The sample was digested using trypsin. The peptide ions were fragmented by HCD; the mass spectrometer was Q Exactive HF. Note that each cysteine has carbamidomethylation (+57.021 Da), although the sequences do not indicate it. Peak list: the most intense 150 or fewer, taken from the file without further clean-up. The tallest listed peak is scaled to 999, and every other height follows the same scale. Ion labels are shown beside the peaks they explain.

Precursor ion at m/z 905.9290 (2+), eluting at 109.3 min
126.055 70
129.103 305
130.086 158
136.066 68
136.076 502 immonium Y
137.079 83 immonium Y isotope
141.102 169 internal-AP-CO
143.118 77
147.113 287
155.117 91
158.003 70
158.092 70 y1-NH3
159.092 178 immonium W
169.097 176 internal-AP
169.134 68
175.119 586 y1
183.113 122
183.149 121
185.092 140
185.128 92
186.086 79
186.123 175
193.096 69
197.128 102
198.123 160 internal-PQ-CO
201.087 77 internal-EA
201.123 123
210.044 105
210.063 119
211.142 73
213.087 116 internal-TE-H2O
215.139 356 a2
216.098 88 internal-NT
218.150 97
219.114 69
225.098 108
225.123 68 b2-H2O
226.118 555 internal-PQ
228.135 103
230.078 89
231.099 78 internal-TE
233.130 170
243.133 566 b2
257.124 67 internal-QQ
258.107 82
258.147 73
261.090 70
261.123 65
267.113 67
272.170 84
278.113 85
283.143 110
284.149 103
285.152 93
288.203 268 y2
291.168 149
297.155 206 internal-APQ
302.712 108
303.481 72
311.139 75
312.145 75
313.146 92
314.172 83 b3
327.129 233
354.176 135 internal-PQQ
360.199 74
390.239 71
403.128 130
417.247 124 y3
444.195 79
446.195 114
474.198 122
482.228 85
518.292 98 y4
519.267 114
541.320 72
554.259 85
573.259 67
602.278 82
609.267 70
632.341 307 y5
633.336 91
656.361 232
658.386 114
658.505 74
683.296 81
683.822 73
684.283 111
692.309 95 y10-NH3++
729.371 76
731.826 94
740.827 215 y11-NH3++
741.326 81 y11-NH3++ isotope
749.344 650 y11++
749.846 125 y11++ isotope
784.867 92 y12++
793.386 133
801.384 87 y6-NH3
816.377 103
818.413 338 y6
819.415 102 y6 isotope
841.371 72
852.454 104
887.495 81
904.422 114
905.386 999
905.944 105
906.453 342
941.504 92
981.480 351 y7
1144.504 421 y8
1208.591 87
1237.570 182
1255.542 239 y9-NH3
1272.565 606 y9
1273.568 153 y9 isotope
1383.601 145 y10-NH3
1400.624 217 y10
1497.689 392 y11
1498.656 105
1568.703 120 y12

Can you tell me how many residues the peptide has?
It contains 14 residues.

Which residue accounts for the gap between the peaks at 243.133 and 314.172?
Subtraction gives 71.039, which matches the residue mass of alanine (A) (71.037).

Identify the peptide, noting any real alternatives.
LEAPQQM(+31.99)YWNTELR
Estimated probability: 0.90

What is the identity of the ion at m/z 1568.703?
m/z 1568.703 is assigned as y12, that is, the last 12 residues (APQQMYWNTELR), charge 1+.

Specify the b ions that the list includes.
b2 and b3.

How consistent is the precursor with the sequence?
Using the theoretical m/z of 905.9251, one obtains an error of +4.3 ppm.